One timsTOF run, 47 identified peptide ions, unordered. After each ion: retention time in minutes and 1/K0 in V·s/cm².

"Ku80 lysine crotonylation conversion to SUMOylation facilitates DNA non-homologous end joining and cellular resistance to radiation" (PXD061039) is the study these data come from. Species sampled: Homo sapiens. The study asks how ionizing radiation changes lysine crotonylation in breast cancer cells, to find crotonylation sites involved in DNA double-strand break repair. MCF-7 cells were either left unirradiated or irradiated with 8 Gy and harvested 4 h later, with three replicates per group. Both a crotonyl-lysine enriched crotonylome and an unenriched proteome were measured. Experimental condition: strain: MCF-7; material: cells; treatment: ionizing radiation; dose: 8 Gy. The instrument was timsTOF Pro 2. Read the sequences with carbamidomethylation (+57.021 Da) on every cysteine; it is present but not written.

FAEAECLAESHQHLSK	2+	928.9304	13.5	1.187
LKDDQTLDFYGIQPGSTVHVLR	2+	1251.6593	51.8	1.319
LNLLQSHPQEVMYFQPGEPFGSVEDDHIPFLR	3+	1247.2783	78.8	1.135
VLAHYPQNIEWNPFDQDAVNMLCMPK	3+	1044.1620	77.4	1.076
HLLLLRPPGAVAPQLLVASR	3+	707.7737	57.7	0.941
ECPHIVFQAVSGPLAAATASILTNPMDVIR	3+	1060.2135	86.5	1.095
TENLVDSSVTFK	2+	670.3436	33.0	0.978
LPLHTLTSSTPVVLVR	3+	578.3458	48.1	0.856
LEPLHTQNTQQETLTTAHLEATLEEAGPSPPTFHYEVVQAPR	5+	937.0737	61.1	1.093
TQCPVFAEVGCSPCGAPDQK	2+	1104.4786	33.9	1.217
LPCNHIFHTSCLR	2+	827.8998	17.1	1.094
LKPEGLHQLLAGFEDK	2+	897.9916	47.4	1.146
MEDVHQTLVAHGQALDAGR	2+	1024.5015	21.4	1.203
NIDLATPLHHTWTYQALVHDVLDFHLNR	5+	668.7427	78.1	0.931
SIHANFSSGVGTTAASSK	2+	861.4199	12.9	1.099
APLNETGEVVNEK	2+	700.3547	15.1	0.992
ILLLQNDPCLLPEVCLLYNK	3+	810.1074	83.4	1.066
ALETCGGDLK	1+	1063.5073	8.8	1.144
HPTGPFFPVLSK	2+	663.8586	39.1	0.967
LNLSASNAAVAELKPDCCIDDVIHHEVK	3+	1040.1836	53.9	1.172
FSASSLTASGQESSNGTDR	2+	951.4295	18.7	1.113
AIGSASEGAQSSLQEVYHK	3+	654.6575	22.8	0.944
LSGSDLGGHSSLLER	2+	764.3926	23.8	1.048
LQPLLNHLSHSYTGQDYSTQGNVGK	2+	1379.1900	30.8	1.347
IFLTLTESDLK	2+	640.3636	54.2	0.987
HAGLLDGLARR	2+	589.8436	18.9	0.973
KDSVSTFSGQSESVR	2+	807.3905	8.9	1.038
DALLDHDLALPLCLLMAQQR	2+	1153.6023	84.5	1.273
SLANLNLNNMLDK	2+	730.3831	54.9	1.027
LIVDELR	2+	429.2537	47.5	0.823
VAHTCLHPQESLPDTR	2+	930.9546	10.7	1.157
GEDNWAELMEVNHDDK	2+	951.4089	41.8	1.138
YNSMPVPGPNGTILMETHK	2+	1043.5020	42.1	1.192
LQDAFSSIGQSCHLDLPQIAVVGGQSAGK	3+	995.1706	67.0	1.067
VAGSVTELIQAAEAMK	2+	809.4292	71.4	1.094
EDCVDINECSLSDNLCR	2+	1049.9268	40.6	1.166
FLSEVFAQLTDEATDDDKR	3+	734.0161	69.5	0.924
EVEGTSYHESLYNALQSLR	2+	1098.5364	52.7	1.229
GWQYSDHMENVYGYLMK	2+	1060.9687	55.9	1.234
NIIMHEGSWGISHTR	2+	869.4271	22.5	1.151
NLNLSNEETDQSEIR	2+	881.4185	24.6	1.094
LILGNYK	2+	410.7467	20.5	0.769
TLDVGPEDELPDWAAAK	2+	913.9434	57.7	1.123
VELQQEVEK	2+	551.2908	11.5	0.912
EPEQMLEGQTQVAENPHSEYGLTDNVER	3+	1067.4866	61.1	1.077
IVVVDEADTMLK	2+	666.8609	47.6	0.982
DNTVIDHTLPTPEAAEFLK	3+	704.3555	60.6	0.899